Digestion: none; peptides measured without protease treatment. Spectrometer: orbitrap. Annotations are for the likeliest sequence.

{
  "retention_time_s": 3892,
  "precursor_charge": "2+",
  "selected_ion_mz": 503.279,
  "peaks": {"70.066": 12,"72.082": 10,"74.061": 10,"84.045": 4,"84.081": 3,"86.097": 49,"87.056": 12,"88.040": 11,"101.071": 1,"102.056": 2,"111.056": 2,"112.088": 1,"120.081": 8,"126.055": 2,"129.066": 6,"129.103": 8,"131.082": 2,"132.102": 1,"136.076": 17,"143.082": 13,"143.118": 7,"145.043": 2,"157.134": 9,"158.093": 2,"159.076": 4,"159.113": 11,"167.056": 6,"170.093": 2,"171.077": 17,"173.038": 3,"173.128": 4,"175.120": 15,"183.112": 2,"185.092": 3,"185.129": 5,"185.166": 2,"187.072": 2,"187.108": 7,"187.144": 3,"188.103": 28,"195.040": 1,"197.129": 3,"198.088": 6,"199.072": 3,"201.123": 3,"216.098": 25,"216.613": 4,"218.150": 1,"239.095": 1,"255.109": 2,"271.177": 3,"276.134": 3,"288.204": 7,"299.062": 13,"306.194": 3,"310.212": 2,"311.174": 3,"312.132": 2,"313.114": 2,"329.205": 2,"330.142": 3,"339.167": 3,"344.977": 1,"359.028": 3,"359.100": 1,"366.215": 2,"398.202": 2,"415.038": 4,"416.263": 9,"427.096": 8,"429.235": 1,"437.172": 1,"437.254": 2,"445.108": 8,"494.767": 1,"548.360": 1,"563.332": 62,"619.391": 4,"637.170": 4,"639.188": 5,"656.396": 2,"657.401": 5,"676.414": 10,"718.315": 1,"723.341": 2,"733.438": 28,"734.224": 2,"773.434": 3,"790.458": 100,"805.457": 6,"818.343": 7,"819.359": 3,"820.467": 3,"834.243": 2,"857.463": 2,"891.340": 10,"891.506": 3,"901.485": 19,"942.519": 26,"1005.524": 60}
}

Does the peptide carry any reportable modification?
No, none to report.

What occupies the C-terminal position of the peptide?
Arginine, i.e. R.

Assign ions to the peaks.
790.458: y7
563.332: y4
86.097: Imm-L/I
733.438: y6
188.103: a2
216.098: b2
175.120: y1
87.056: a1
676.414: y5
74.061: Imm-T
416.263: y3
120.081: Imm-F
288.204: y2
198.088: b2-H2O
84.045: Imm-Q-NH3
159.076: internal-TG
330.142: b4
199.072: b2-NH3
271.177: y2-NH3
773.434: y7-NH3
891.506: y8
276.134: internal-FQ
313.114: b4-NH3
437.254: y8-H2O++
255.109: b3-H2O
131.082: internal-TG-CO
312.132: b4-H2O
158.093: y1-NH3
494.767: precursor-NH3++
101.071: Imm-Q
112.088: Imm-R-NH3

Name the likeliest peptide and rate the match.
NTGGIFQLR
Match confidence: very high

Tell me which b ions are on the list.
b2 and b4.

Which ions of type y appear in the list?
y1, y2, y3, y4, y5, y6, y7 and y8.

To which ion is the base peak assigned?
m/z 790.458 represents y7, namely the last 7 residues (GGIFQLR), charge 1+.

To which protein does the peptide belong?
Kinesin-like protein KIF13A (KIF13A, Q9H1H9), residues 1016 to 1024.